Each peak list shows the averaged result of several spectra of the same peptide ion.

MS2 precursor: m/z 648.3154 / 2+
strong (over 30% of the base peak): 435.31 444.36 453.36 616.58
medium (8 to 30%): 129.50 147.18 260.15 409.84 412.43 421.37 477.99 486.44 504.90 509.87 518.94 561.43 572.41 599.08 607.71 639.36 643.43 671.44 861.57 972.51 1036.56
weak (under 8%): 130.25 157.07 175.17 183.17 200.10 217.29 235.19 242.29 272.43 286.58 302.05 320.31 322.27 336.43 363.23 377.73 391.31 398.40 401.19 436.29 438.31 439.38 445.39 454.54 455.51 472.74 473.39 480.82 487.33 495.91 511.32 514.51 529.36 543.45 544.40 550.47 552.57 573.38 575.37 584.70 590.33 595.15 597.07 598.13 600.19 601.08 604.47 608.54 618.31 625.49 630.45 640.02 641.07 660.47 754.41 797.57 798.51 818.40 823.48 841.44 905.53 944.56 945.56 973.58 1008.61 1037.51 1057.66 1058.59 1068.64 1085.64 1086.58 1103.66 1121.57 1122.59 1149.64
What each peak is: y1 = 147.18; y2-H2O = 242.29; y2 = 260.15; b2 = 320.31; y3 = 391.31; b6(2+) = 409.84; b3 = 435.31; b3+i = 436.29; b7-H2O(2+) = 444.36; b7(2+) = 453.36; b8(2+) = 518.94; y9-H2O(2+) = 561.43; b4 = 572.41; b4+i = 573.38; y5 = 625.49; parent-H2O(2+) = 639.36; a5 = 643.43; b5 = 671.44; b6 = 818.40; y7 = 861.57; b7 = 905.53; b8 = 1036.56; b8+i = 1037.51; b9 = 1149.64
Ranked matches:
#1 RYDHVM(+15.99)SMIK (confidence 0.99)
Matched intensity: 39%
Order not shown by the fragments: R1-Y2

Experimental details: Material from Zea mays was analysed. Precursors were fragmented using HCD. Fragment masses are of low resolution, good to about 0.5 m/z.